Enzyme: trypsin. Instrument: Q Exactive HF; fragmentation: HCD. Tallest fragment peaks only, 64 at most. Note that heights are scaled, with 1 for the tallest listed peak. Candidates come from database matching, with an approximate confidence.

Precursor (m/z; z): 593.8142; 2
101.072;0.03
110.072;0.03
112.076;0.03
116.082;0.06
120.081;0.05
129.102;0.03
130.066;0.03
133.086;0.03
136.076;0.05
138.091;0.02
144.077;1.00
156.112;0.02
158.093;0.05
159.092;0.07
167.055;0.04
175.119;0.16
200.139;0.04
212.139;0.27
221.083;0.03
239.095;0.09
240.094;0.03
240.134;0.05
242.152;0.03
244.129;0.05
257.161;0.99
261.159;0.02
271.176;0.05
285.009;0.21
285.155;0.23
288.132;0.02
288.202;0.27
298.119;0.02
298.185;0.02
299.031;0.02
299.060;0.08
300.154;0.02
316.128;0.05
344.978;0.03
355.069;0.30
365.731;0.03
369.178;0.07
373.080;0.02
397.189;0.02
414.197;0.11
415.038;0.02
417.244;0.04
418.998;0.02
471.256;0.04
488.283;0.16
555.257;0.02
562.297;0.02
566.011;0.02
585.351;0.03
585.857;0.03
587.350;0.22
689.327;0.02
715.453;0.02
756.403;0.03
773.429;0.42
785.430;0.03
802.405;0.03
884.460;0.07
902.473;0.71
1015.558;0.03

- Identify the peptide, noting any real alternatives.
  NGLEWVAEIR (very high)

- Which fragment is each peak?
  175.119 is y1 | 288.202 is y2 | 417.244 is y3 | 488.283 is y4 | 587.350 is y5 | 773.429 is y6 | 902.473 is y7 | 1015.558 is y8 | 285.155 is b3 | 414.197 is b4 | 158.093 is y1-NH3 | 271.176 is y2-NH3 | 471.256 is y4-NH3 | 756.403 is y6-NH3 | 884.460 is y7-H2O | 144.077 is a2 | 257.161 is a3 | 288.132 is int(EW-CO) | 298.119 is int(EW-H2O) | 300.154 is int(GLE) | 316.128 is int(EW) | 159.092 is imm. W

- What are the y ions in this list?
  y1, y2, y3, y4, y5, y6, y7 and y8.